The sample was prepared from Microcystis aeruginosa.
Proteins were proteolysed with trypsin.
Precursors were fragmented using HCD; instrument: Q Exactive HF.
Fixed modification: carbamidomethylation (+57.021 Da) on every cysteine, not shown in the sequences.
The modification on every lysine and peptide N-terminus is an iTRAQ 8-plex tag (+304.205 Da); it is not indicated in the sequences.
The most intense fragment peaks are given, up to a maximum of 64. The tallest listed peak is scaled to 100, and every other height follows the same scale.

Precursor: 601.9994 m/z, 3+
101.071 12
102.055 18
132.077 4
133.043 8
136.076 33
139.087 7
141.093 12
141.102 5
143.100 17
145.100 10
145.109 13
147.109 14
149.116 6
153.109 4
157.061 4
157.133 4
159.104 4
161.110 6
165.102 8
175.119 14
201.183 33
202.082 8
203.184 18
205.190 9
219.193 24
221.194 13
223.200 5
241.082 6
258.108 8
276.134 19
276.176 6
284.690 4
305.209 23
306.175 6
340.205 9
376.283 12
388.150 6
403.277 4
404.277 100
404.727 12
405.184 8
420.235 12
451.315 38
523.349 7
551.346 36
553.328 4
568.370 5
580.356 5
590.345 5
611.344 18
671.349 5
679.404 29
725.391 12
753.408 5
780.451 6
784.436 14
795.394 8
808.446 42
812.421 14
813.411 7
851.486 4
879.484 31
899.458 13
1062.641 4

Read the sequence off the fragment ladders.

The precursor appears at m/z 601.9994 with charge 3+; its neutral mass is 1802.976 Da.

y ladder from the C-terminus, baseline water + proton = 19.018:
y1 451.315: +432.297 = K(+304.21)
y2 611.344: +160.029 = C(+57.02)
y3 725.391: +114.047 = N
y4 812.421: +87.030 = S
From the last y ion to the whole peptide (MH+): 991.56 = residues left unassigned

b ladder as read from the N-terminus, with a proton (1.007) as the base:
b1 404.277: +403.270 = V with the terminal +304.21
b2 551.346: +147.069 = F
b3 679.404: +128.058 = Q
b4 808.446: +129.042 = E
b5 879.484: +71.038 = A

The complement of y 812.421 lies 113.09 from b 879.484: L/I

Match = VFQEALSNCK, mass (calc.) = 1802.981 Da. The steps do not tell L from I, so the letters chosen there are not shown by the ladders.

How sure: 0.99
Fragment matches:
y1	451.32
y2	611.34
y2²⁺	306.18
y3	725.39
y4	812.42
b1	404.28
b2	551.35
b3	679.40
b4	808.45
b5	879.48
y4-NH3	795.39
a1	376.28
a2	523.35
a4	780.45
a5	851.49
internal SN	202.08
internal QE	258.11
internal FQ	276.13
immonium Q	101.07
immonium E	102.06
immonium C(cam)	133.04
cleaved tag	305.21